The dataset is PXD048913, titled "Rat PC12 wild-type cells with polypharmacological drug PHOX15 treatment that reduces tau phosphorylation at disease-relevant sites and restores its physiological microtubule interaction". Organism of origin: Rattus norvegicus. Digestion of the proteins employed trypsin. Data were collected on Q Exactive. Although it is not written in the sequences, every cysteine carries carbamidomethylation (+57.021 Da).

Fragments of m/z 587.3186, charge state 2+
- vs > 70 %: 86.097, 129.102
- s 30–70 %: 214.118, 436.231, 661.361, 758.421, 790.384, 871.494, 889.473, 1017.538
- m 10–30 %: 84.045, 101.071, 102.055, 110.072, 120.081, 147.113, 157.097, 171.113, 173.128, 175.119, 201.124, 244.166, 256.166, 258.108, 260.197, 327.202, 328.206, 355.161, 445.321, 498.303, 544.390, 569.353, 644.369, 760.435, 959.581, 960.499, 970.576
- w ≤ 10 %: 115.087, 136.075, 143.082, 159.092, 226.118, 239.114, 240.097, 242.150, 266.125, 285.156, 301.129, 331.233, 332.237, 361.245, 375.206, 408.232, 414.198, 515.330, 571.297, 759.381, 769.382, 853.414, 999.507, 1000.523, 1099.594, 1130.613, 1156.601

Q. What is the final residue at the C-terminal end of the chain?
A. Lysine (K).

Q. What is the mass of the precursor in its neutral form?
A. The value is 1172.623 Da, the product of (m/z − 1.00728) and 2.

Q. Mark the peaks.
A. 129.10 a1, 86.10 immonium L/I, 1017.54 y9, 436.23 y7-18^2, 214.12 b2, 661.36 y5, 889.47 y7, 760.44 y6, 84.05 immonium E-18, 157.10 b1, 147.11 y1, 102.06 immonium E, 498.30 y4, 110.07 immonium H, 260.20 y2, 258.11 int(GAE), 361.25 y3, 285.16 b3, 240.10 int(GAE-18), 136.08 immonium Y, 301.13 int(YH), 239.11 int(HT), 414.20 b4

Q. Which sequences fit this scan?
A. [Carbamyl]-LGAEVYHTLK [highly likely, 85%]

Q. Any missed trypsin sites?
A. There are none.